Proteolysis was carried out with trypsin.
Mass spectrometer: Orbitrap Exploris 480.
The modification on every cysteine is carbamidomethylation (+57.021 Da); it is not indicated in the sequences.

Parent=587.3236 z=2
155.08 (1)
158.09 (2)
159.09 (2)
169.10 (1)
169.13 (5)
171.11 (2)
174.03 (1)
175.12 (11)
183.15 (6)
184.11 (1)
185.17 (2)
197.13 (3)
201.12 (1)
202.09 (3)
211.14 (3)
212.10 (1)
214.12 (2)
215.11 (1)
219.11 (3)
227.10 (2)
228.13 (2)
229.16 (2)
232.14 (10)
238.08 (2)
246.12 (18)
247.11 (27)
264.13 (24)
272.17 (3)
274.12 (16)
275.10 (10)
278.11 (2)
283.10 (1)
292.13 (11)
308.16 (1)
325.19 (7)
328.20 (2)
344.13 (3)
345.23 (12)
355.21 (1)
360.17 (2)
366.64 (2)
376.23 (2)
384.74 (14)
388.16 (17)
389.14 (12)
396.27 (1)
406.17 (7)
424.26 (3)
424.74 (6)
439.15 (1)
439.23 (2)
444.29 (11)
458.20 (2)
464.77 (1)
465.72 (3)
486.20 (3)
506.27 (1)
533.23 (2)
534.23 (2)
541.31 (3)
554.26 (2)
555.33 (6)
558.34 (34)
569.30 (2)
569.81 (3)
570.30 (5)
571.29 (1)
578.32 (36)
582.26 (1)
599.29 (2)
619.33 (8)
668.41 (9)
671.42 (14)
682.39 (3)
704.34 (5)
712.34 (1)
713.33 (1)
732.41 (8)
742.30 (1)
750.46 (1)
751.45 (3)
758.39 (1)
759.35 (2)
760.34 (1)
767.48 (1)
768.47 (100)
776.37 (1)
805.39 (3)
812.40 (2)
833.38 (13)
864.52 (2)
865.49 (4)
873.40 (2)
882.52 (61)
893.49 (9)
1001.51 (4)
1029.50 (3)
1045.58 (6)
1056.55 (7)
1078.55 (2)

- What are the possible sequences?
  1) QYNPLNVLGR (prob. 99%)

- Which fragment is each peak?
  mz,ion
158.09,y1-NH3
171.11,int(LG)
175.12,y1
183.15,int(PL-CO)
184.11,int(NP-CO)
211.14,int(PL)
212.10,int(NP)
214.12,int(NV)
215.11,y2-NH3
228.13,int(LN)
232.14,y2
264.13,a2
274.12,b2-H2O
275.10,b2-NH3
278.11,int(YN)
292.13,b2
325.19,int(NPL)
328.20,y3-NH3
345.23,y3
376.23,y7-NH3 2+
384.74,y7 2+
388.16,b3-H2O
389.14,b3-NH3
406.17,b3
424.26,int(PLNV)
439.23,int(NPLN)
444.29,y4
486.20,b4-NH3
541.31,y5-NH3
558.34,y5
578.32,precursor-H2O 2+
599.29,b5-NH3
671.42,y6
712.34,b6-H2O
751.45,y7-NH3
768.47,y7
812.40,b7-NH3
865.49,y8-NH3
882.52,y8
1045.58,y9

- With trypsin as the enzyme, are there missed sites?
  There are none.